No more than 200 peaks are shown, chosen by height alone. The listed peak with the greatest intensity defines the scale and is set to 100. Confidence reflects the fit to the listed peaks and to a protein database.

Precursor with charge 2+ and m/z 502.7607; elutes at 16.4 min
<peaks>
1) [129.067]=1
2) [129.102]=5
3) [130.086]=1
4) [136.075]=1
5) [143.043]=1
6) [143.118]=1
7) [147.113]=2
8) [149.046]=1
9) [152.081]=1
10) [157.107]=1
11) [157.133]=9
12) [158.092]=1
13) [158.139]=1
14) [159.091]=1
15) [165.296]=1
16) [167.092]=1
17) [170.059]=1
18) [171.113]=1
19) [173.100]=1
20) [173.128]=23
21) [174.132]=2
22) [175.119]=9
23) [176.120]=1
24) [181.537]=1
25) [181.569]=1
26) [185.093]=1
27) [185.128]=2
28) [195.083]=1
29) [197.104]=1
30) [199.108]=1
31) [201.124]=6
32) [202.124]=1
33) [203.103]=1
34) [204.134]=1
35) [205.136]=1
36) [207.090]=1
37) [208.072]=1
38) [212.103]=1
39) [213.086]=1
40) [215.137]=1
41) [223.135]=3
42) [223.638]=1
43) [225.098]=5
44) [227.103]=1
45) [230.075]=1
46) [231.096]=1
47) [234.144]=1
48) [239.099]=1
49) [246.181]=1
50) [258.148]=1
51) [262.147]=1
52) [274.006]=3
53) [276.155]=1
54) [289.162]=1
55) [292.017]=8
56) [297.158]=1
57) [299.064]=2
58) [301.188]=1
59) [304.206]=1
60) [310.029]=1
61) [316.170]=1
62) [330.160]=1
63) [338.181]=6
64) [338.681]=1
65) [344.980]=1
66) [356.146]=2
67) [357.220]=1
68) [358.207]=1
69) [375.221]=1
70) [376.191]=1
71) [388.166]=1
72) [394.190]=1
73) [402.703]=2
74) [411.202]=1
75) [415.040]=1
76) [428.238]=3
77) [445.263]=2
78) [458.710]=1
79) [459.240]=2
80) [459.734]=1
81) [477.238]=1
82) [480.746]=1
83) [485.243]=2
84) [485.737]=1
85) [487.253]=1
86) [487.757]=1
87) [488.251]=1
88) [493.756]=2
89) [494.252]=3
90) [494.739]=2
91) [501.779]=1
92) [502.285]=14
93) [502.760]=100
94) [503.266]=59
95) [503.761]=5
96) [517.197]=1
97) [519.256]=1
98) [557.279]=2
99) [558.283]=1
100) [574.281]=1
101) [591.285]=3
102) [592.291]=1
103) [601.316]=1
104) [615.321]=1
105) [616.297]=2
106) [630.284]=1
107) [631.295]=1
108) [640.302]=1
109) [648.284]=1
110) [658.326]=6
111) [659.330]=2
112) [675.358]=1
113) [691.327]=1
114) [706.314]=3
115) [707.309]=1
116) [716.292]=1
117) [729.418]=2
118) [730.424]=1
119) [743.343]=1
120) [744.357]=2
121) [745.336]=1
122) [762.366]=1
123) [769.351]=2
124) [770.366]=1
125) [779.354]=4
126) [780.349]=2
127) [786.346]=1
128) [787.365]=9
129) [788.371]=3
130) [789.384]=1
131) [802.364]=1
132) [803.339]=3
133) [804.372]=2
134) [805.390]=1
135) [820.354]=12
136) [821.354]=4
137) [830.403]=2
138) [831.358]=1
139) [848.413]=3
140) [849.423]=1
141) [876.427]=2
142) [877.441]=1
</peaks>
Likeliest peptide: ISREESQR (likely); or SLETENRR (long shot)
The evidence is split between these peptides.
Explained peaks (top candidate): 157.107 (y1-H2O), 158.092 (y1-NH3), 173.128 (a2), 174.132 (a2 isotope), 175.119 (y1), 176.120 (y1 isotope), 201.124 (b2), 357.220 (b3), 394.190 (y6-NH3++), 402.703 (y6++), 493.756 (parent-H2O++), 494.252 (parent-NH3++), 502.760 (parent++), 503.266 (parent++ isotope), 519.256 (y4), 615.321 (b5), 630.284 (y5-H2O), 648.284 (y5), 787.365 (y6-NH3), 788.371 (y6-NH3 isotope), 830.403 (b7)
Probably co-isolated: SHYEEGPGK (2+, m/z 502.23): 147.113 (y1), 204.134 (y2), 225.098 (b2), 301.188 (y3), 358.207 (y4), 487.253 (y5), 616.297 (y6), 779.354 (y7)

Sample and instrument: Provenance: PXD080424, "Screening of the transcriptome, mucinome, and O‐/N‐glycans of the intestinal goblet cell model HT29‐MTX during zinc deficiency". The material is from Homo sapiens. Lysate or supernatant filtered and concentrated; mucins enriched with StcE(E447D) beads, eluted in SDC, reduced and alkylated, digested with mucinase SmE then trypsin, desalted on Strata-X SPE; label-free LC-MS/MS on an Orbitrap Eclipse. Cleavage enzyme: trypsin. MS/MS on Orbitrap Eclipse, fragmentation by HCD.